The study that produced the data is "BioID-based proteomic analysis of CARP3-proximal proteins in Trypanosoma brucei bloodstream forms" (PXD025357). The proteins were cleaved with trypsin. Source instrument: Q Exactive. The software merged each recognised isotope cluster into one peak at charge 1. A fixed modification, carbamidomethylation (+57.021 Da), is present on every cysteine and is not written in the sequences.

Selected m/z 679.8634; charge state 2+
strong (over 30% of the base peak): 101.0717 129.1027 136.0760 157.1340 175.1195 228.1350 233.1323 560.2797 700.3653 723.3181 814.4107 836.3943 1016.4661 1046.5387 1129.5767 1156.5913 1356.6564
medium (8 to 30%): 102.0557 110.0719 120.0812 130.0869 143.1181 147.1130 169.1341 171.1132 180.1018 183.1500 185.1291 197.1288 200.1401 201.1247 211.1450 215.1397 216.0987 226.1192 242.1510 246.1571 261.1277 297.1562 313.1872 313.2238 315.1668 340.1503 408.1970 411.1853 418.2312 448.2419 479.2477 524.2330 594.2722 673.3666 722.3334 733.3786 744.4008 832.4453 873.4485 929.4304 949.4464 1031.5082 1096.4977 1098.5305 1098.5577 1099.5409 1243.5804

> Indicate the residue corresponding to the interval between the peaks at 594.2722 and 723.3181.
The gap is 129.0459, which matches glutamate (E), residue mass 129.0426.

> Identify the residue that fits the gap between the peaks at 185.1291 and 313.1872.
The match is glutamine (Q): gap 128.0581, residue mass 128.0586.

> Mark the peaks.
147.11 = y1+, 479.25 = y5+, 594.27 = y6+, 723.32 = y7+, 836.39 = y8+, 1046.54 = y10+, 185.13 = b2+, 313.19 = b3+, 129.10 = y1-H2O+, 130.09 = y1-NH3+, 1156.59 = y11-H2O+, 157.13 = a2+, 101.07 = imm(Q), 102.06 = imm(E)

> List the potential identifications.
ALQPIIEDSTSGK
Estimated probability: 0.99
Not ruled out: none in contention

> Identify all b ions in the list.
b2 and b3.

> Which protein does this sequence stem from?
RING-type domain-containing protein (25N14.85, Q586K9), residues 515 to 527.

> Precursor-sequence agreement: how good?
m/z (calc) = 679.8617; error = +2.5 ppm.

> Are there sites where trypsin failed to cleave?
It has none.